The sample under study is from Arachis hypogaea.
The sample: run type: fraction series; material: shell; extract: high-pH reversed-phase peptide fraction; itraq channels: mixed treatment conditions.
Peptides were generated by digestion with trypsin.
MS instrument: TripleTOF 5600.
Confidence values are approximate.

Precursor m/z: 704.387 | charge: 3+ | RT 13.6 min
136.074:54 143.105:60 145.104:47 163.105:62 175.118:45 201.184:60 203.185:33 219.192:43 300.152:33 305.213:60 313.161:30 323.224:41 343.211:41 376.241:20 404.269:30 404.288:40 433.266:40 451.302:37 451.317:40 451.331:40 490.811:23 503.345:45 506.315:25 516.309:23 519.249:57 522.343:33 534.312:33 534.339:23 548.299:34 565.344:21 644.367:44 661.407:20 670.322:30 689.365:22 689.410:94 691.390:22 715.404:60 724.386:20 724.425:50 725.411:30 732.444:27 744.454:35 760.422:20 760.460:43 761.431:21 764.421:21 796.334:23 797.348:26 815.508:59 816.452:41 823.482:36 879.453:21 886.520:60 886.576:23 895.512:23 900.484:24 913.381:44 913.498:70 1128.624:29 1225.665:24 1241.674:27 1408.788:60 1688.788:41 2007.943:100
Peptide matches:
#1 [iTRAQ8plex]-QTPLAAPTNPTASTIPAR - 99%
Modifications: an iTRAQ 8-plex tag on the N-terminus | Molecular formula: C85[13C]7H155N26[15N]O29 | Share of listed intensity explained: 28% | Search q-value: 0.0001 | Organism: Arachis hypogaea | Measured neutral mass: 2110.139 Da | Residues the ladder does not order: P3-L4, P7-N9, S13-I15, P16-A17
Fragment annotation: 913.498 -> y9; 715.404 -> y7; 886.520 -> b6; 305.213 -> whole tag; 815.508 -> b5; 175.118 -> y1; 644.367 -> y6; 816.452 -> y8; 343.211 -> y3; 433.266 -> b1; 744.454 -> b4; 534.312 -> b2; 506.315 -> a2; 1225.665 -> y12; 516.309 -> b2-H2O; 895.512 -> y9-H2O